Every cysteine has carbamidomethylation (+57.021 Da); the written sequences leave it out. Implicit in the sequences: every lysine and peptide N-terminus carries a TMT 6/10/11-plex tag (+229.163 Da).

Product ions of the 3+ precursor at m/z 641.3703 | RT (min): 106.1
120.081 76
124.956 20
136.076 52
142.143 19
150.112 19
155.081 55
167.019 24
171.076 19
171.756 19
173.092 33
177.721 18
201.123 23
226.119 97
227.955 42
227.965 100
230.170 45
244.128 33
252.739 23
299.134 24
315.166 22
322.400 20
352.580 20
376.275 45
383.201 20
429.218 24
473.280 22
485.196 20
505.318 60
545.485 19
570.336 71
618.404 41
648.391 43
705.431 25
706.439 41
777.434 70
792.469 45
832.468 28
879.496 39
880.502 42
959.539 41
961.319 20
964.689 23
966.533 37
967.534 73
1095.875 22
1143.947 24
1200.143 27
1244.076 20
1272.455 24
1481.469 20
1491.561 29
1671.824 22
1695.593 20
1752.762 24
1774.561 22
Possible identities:
1) SFLAELSIYVPALNR - 90%
PTMs: only the fixed ones | Theoretical neutral mass: 1921.0876 Da | Error: +0.8 ppm | Intensity explained: 23% | Bond coverage: 5 of 14 | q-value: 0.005 | Protein's organism: Drosophila melanogaster | Neutral mass: 1921.089 Da | Stretches of unproven order: S1-A4, L6-I8, Y9-V10, A12-R15
Fragment assignments:
120.081 76 immonium F
124.956 20 unassigned
136.076 52 immonium Y
142.143 19 unassigned
150.112 19 unassigned
155.081 55 unassigned
167.019 24 unassigned
171.076 19 unassigned
171.756 19 unassigned
173.092 33 unassigned
177.721 18 unassigned
201.123 23 unassigned
226.119 97 unassigned
227.955 42 unassigned
227.965 100 unassigned
230.170 45 whole tag
244.128 33 unassigned
252.739 23 unassigned
299.134 24 unassigned
315.166 22 unassigned
322.400 20 unassigned
352.580 20 unassigned
376.275 45 unassigned
383.201 20 unassigned
429.218 24 unassigned
473.280 22 y_4
485.196 20 unassigned
505.318 60 unassigned
545.485 19 unassigned
570.336 71 y_5
618.404 41 unassigned
648.391 43 b_4
705.431 25 unassigned
706.439 41 unassigned
777.434 70 b_5
792.469 45 unassigned
832.468 28 y_7
879.496 39 unassigned
880.502 42 unassigned
959.539 41 b_7-18
961.319 20 unassigned
964.689 23 unassigned
966.533 37 unassigned
967.534 73 unassigned
1095.875 22 unassigned
1143.947 24 unassigned
1200.143 27 unassigned
1244.076 20 unassigned
1272.455 24 unassigned
1481.469 20 unassigned
1491.561 29 unassigned
1671.824 22 unassigned
1695.593 20 unassigned
1752.762 24 unassigned
1774.561 22 unassigned

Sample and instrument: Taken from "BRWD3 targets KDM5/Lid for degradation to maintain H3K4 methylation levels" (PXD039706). Sampled organism(s): Drosophila melanogaster. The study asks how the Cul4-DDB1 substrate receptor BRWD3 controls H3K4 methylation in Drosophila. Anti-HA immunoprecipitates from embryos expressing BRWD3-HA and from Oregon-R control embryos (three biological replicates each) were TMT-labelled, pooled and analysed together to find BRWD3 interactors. Conditions of this sample: material: embryos; time: 18-24 h after egg laying; extract: anti-HA immunoprecipitation; mixed conditions: BRWD3-HA IP and Oregon-R control IP, 3 replicates each. The proteins had been digested by trypsin. Instrument and fragmentation method: Orbitrap Fusion, HCD.